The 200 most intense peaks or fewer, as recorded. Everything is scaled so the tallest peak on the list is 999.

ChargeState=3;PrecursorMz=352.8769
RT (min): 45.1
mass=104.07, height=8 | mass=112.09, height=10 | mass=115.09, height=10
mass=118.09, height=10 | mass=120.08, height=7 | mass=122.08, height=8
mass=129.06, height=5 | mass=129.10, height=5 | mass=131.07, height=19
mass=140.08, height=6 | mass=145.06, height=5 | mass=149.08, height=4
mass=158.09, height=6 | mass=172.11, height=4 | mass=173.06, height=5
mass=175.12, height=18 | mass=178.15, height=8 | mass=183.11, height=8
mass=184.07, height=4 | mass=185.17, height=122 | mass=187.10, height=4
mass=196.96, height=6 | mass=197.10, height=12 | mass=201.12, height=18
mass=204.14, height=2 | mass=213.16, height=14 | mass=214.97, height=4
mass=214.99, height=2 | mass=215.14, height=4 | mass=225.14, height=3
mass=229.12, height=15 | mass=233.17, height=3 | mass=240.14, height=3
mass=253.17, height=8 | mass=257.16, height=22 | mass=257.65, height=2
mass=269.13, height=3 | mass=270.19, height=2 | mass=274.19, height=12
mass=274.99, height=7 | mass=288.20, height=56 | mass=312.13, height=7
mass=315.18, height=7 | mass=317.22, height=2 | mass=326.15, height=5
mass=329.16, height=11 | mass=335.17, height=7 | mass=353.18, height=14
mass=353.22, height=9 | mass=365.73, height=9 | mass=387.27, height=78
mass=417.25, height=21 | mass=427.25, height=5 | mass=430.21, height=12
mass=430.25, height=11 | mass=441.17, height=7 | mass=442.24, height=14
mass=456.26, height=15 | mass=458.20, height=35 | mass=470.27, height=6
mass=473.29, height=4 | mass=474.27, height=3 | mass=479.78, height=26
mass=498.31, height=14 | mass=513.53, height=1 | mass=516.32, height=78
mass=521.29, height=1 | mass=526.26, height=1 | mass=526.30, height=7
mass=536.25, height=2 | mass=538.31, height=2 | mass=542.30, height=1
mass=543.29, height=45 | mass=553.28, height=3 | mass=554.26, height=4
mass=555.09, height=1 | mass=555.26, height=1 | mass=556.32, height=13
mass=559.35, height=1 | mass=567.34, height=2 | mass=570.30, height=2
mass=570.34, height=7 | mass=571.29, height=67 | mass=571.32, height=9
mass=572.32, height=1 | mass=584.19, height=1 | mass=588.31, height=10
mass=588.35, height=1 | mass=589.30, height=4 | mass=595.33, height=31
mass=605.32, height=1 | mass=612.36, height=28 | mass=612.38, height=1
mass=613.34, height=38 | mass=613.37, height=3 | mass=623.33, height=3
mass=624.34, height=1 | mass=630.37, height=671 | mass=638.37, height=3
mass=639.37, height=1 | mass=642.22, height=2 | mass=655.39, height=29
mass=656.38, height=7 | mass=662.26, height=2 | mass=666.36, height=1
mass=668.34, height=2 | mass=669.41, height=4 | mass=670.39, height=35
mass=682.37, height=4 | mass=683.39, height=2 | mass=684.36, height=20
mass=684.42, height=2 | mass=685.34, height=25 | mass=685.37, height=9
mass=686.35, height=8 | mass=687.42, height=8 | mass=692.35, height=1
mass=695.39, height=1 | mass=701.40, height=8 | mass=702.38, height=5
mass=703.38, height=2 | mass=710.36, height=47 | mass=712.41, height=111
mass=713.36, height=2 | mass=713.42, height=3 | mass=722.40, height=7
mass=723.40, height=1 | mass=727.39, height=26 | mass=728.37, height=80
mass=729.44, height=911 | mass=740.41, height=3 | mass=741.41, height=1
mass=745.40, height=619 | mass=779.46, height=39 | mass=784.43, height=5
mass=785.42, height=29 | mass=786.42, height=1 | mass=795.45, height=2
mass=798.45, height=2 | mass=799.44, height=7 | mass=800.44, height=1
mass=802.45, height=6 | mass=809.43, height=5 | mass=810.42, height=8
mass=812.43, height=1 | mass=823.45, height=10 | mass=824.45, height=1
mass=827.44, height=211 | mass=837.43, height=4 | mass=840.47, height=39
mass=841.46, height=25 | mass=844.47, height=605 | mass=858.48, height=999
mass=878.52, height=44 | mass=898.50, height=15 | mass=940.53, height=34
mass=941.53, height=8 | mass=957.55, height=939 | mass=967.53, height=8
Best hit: VLDGRELRV (prob. 0.99)
PTMs: none
Calculated mass: 1055.6087 Da
Precursor error: +0.1 ppm
Matched intensity: 49%
Backbone bonds with an ion: 7 of 8
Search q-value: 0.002
From protein: Serine/arginine-rich splicing factor 2 (SRSF2, Q01130)
Residues: 79-87
Species: Homo sapiens
Neutral mass: 1055.609 Da
Marked peaks: y1 (118.09), y2 (274.19), y3 (387.27), y4 (516.32), y6 (729.44), y7 (844.47), y8 (957.55), b2 (213.16), b8(2+) (470.27), y2-17 (257.16), y4-18 (498.31), y5-17 (655.39), y6-17 (712.41), y7-17 (827.44), y8-17 (940.53), a2 (185.17), internal DG-28 (145.06), internal DG (173.06), internal LD-28 (201.12), internal LD (229.12), internal LR (270.19), internal DGR (329.16), internal LDGR (442.24), internal GREL (456.26), internal DGRE (458.20), immonium R-17 (112.09), y6-17+i (713.42), y8-17+i (941.53)

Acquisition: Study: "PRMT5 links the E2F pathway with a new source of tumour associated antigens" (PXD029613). The biological source of the sample is Homo sapiens. Recorded for this sample: strain: HCT116; material: colon cancer cells. No digest: the peptides were measured without adding a protease. The mass spectrometer used for acquisition was Orbitrap Fusion Lumos.